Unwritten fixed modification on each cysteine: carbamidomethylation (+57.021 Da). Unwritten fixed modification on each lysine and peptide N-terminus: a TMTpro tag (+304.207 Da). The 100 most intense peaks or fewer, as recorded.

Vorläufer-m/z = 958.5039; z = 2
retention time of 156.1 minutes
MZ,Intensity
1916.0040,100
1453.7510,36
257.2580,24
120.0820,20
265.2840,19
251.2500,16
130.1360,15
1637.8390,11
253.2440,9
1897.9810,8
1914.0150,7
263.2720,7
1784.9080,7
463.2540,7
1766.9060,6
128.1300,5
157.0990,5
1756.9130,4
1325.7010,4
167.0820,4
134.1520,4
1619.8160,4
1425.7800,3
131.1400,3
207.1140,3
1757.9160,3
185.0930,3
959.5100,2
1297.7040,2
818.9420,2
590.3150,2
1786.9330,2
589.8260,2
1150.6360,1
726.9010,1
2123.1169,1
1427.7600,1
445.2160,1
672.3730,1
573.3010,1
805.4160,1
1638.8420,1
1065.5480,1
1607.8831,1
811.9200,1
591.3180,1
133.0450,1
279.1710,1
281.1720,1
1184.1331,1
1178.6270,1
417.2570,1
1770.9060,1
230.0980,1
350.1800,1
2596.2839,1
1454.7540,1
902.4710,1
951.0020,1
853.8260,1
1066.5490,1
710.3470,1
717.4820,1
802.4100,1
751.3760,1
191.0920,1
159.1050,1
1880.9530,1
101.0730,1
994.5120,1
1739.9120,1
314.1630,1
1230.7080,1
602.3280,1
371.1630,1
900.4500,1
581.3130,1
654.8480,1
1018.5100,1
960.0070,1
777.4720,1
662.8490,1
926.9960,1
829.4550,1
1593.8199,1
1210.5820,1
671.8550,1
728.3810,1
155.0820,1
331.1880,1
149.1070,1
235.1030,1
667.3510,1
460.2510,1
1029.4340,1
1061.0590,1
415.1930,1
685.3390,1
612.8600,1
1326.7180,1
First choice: FRCPEALFQPSFL
Conf.: 0.50
Lower-ranked matches: FRCPEAIFQPSFL (0.50)
Mass alone cannot separate the I and L versions.
Observed mass: 1914.993 Da
Ions assigned under the best match:
imm(F) 120.08
reporter ion 128.13
reporter ion 130.14
reporter ion 131.14
reporter ion 134.15
y2+ 279.17
y4+ 463.25
y5-H2O+ 573.30
b7-NH3++ 581.31
b7++ 589.83
b8-NH3++ 654.85
b5+ 994.51
b6+ 1065.55
b6+ 13C 1066.55
a7+ 1150.64
b7+ 1178.63
a8+ 1297.70
b8+ 1325.70
b9+ 1453.75
b9+ 13C 1454.75
b11-H2O+ 1619.82
b11+ 1637.84
b11+ 13C 1638.84
a12+ 1756.91
a12+ 13C 1757.92
b12-H2O+ 1766.91
b12+ 1784.91
p+ 1916.00

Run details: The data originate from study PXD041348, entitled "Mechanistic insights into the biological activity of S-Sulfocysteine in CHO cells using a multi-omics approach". Species: Cricetulus griseus. Conditions of this sample: run type: fraction series; strain: CHO-K1 GS; material: cells; extract: tryptic peptides, high pH reversed-phase fraction; fraction: fraction 4. The digestion used trypsin. For these measurements the instrument was timsTOF Pro.